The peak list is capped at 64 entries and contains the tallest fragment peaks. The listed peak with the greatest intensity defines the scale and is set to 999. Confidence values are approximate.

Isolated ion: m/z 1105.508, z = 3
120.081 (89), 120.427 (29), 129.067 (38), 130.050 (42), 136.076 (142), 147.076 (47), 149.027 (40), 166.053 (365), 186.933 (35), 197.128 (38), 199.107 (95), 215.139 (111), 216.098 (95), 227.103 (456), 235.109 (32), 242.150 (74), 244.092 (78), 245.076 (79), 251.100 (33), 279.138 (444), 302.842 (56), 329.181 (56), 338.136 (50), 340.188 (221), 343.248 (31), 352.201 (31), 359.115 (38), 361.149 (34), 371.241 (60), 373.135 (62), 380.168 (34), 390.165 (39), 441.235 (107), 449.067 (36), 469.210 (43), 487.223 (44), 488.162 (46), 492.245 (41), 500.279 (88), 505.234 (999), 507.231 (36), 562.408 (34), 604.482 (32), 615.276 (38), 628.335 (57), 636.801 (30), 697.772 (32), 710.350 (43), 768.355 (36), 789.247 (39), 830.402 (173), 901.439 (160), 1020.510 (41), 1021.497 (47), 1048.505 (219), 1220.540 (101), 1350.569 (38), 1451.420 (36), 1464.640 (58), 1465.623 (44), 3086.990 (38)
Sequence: RTIEQSDAFGDEDQDEVLAAYSQLQPEIM[Oxidation] (highly likely, 90%)
Modified residues: oxidation on M29 | Elemental formula: C140H216N36O55S | Calculated mass: 3313.4932 Da | Cleavages seen: 8 of 28 | Protein: Hydrophobic surface binding protein A-domain-containing protein (ALT_0314, A0AAN6BRX2) | Observed mass: 3313.502 Da | Specificity: one end was not made by the enzyme | Residues the ladder does not order: R1-I3, Q5-D7, G10-Q25, P26-E27
Identified fragments:
mz,ion
120.08,imm F
136.08,imm Y
166.05,y1+
199.11,internal PE-CO
215.14,y2-CH4SO+
216.10,internal QS
227.10,internal PE
235.11,internal AY
242.15,internal QL
244.09,internal DQ
245.08,internal DE
279.14,y2+
329.18,internal SQL
340.19,internal PEI
343.25,a3+
371.24,b3+
373.14,internal EDQ
441.24,y4-CH4SO+
487.22,y4-H2O+
488.16,internal DEDQ
492.25,internal YSQL
500.28,b4+
505.23,y4+
615.28,y5-H2O+
830.40,b7+
901.44,b8+
1020.51,a9+
1048.51,b9+

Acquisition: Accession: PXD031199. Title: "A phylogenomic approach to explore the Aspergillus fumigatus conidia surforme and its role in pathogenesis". Trypsin shaving of the conidial surface of four Aspergillus species (A. fumigatus, A. fischeri, A. oerlinghausenensis, A. lentulus) in resting and swollen (4 h germinated) conidia. The aim is to find surface proteins unique to A. fumigatus. Three biological replicates per species. Conditions of this sample: material: conidial surface peptides (trypsin shaving); medium: potato dextrose agar. The sample was digested using trypsin. The instrument in this experiment was Q Exactive HF.